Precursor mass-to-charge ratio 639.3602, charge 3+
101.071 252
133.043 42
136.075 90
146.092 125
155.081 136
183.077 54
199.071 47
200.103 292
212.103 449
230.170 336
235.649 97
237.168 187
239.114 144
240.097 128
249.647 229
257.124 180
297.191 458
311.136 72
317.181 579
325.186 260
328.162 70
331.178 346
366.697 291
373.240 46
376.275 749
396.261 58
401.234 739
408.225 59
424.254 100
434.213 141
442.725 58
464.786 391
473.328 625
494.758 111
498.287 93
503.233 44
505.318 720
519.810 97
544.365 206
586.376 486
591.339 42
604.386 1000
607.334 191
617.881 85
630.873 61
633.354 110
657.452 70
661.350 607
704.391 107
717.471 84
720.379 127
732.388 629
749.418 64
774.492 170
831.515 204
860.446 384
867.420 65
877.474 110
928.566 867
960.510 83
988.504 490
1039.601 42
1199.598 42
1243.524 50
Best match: (tmt)-GNPYAQQPGGIVEK(tmt)
Estimated confidence: firm, 99%
Mods: a TMT 6/10/11-plex tag on the N-terminus and a TMT 6/10/11-plex tag on K14
Elemental formula: C80[13C]8H140N20[15N]2O25
Mass error: +1.0 ppm
Intensity explained: 68%
Backbone bonds with an ion: 12 of 13
Organism: Oceanidesulfovibrio marinus
Observed mass: 1915.059 Da
Stretches of unproven order: G1-N2
Interpreted peaks:
101.071 252 [imm Q]
133.043 42 [n/a]
136.075 90 [imm Y]
146.092 125 [n/a]
155.081 136 [int. PG]
183.077 54 [n/a]
199.071 47 [n/a]
200.103 292 [int. AQ]
212.103 449 [int. NP]
230.170 336 [intact tag]
235.649 97 [n/a]
237.168 187 [n/a]
239.114 144 [n/a]
240.097 128 [n/a]
249.647 229 [n/a]
257.124 180 [int. QQ]
297.191 458 [n/a]
311.136 72 [n/a]
317.181 579 [n/a]
325.186 260 [int. PGGI]
328.162 70 [int. AQQ]
331.178 346 [n/a]
366.697 291 [n/a]
373.240 46 [a2]
376.275 749 [y1]
396.261 58 [n/a]
401.234 739 [b2]
408.225 59 [n/a]
424.254 100 [int. PGGIV]
434.213 141 [n/a]
442.725 58 [n/a]
464.786 391 [y7 2+]
473.328 625 [n/a]
494.758 111 [n/a]
498.287 93 [b3]
503.233 44 [n/a]
505.318 720 [y2]
519.810 97 [y8-H2O 2+]
544.365 206 [n/a]
586.376 486 [y3-H2O]
591.339 42 [n/a]
604.386 1000 [y3]
607.334 191 [n/a]
617.881 85 [n/a]
630.873 61 [n/a]
633.354 110 [prec-H2O 3+]
657.452 70 [n/a]
661.350 607 [b4]
704.391 107 [a5]
717.471 84 [y4]
720.379 127 [n/a]
732.388 629 [b5]
749.418 64 [y12-H2O 2+]
774.492 170 [y5]
831.515 204 [y6]
860.446 384 [b6]
867.420 65 [n/a]
877.474 110 [n/a]
928.566 867 [y7]
960.510 83 [a7]
988.504 490 [b7]
1039.601 42 [y8-NH3]
1199.598 42 [b10]
1243.524 50 [n/a]

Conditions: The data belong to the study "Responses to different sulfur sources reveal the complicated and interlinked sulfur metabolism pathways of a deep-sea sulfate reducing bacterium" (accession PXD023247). Origin (species): Oceanidesulfovibrio marinus. Sample conditions: run type: fraction series; strain: CS1; material: cells. enzyme=trypsin. Instrument = Q Exactive Plus; fragmentation = HCD.